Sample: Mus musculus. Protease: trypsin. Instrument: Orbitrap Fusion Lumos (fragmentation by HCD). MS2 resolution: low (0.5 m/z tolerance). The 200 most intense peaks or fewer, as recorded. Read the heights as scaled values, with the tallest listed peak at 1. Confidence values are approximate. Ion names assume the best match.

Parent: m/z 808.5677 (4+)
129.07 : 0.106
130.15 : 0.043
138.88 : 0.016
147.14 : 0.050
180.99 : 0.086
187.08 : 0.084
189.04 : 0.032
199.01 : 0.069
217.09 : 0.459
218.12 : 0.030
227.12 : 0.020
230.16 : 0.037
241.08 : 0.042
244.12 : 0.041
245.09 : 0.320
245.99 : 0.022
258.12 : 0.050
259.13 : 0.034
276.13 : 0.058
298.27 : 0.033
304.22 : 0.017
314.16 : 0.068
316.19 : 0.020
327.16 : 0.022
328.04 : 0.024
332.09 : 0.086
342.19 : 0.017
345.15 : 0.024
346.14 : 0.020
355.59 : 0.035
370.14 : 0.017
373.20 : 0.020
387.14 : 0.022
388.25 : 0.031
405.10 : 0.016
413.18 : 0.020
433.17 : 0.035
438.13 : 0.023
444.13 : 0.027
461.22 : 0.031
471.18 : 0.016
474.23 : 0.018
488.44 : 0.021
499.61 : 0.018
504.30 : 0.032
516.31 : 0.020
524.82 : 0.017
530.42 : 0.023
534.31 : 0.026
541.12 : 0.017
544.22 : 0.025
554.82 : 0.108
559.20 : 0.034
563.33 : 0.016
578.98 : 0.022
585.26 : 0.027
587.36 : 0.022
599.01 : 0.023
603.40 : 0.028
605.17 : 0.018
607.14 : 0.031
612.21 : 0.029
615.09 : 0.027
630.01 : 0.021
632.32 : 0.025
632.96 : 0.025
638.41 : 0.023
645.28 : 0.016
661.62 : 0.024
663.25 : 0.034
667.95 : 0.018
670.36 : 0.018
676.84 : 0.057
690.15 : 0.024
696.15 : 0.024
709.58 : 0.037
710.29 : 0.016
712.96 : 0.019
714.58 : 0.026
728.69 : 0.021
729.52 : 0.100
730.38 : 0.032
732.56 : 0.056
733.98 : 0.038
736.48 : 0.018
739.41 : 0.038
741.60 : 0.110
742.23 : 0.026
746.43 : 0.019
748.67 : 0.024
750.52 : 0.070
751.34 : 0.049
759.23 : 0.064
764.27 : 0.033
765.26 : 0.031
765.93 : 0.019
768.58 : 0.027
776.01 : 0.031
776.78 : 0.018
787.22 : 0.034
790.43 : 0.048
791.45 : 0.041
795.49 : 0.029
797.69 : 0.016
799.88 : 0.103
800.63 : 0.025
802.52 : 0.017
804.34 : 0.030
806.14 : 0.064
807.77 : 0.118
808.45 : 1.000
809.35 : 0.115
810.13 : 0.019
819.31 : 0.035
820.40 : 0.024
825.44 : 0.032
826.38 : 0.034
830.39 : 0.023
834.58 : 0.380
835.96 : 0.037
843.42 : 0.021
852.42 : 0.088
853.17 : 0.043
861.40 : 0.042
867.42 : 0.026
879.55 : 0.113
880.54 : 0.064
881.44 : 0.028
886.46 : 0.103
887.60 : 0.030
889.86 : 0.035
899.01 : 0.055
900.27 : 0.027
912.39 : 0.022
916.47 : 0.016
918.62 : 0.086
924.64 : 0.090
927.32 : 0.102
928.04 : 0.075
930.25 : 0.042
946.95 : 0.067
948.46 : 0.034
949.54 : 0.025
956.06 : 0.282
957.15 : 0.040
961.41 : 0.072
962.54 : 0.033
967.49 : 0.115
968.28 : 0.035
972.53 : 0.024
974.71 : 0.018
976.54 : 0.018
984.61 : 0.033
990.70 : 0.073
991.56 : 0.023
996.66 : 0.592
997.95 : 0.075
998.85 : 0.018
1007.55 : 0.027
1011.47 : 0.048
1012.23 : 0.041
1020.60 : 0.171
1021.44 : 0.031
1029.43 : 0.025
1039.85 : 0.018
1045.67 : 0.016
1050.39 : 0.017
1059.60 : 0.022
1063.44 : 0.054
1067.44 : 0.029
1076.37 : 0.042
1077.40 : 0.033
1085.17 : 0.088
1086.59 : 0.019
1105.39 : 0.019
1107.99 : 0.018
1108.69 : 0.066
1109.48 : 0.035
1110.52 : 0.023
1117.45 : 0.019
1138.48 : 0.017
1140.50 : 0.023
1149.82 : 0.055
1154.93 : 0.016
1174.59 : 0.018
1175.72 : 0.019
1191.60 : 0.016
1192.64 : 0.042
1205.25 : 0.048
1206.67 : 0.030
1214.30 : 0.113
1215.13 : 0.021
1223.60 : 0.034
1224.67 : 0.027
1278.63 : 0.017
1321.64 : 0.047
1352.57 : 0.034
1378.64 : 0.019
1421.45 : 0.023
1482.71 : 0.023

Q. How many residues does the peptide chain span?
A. 28 amino acid residues.

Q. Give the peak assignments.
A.
  147.14 y1
  276.13 y2
  534.31 y4
  663.25 y5
  750.52 y6
  879.55 y7
  1007.55 y8
  1108.69 y9
  554.82 y9 2+
  1223.60 y10
  1352.57 y11
  676.84 y11 2+
  741.60 y12 2+
  806.14 y13 2+
  834.58 y14 2+
  899.01 y15 2+
  927.32 y16 2+
  956.06 y17 2+
  1020.60 y18 2+
  1085.17 y19 2+
  1149.82 y20 2+
  1214.30 y21 2+
  852.42 y22 3+
  924.64 y24 3+
  967.49 y25 3+
  996.66 y26 3+
  245.09 b2
  332.09 b3
  461.22 b4
  1063.44 b9
  129.07 y1-H2O
  258.12 y2-H2O
  946.95 y17-H2O 2+
  1011.47 y18-H2O 2+
  314.16 b3-H2O
  217.09 a2
  918.62 y16-H2O 2+ or y24-H2O 3+
  880.54 y7 iso1
  1224.67 y10 iso1

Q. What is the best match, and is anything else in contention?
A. DESEDTKEEEEGGEGEEEDTKESEEEEK
P(correct): 0.99
Close rivals: none

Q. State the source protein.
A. Neurofilament light polypeptide (Nefl, P08551), residues 501 to 528.

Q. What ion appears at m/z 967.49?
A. m/z 967.49 is assigned as y25 3+, that is, the last 25 residues (EDTKEEEEGGEGEEEDTKESEEEEK), charge 3+.

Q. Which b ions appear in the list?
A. b2, b3, b4 and b9.